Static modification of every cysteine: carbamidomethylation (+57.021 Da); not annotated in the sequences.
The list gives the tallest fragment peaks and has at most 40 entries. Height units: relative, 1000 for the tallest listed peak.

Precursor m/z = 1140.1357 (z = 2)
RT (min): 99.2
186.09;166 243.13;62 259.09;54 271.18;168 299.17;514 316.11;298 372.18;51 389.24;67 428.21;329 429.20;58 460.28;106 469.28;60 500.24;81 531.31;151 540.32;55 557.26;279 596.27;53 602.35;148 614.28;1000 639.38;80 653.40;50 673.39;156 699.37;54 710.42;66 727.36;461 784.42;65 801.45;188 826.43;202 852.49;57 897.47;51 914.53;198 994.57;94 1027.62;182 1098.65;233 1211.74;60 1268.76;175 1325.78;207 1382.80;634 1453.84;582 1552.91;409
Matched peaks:
y3 389.24
y4 460.28
y5 531.31
y6 602.35
y7 673.39
y8 801.45
y9 914.53
y10 1027.62
y11 1098.65
y12 1211.74
y13 1268.76
y14 1325.78
y15 1382.80
y16 1453.84
y17 1552.91
b2 186.09
b3 299.17
b4 428.21
b5 557.26
b6 614.28
b7 727.36
b8 826.43
b9 897.47
y8-NH3 784.42
b6-H2O 596.27
a3 271.18
a7 699.37
internal IE 243.13
internal EE 259.09
internal EEG 316.11
internal IEE 372.18
internal IEEG 429.20
Best candidate: [+43.0058]-AAIEEGIVAGGGLALIQAAAALEK
Chance of being right: 90%
Other candidates: none
Modifications: carbamylation on the N-terminus
Chemical formula: C100H171N27O33
Intensity explained: 93%
Bond coverage: 20 of 23
From protein: Chaperonin GroEL (groL, A0A0B7GQ81)
Residues: 404-427
Precursor neutral mass: 2278.257 Da
Residues the ladder does not order: A1-A2, L22-K24

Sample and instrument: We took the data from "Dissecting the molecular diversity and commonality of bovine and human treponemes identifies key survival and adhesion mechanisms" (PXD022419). Experimental condition: organism: Treponema phagedenis; material: cell pellet. Protease: trypsin. The mass spectrometer was Q Exactive.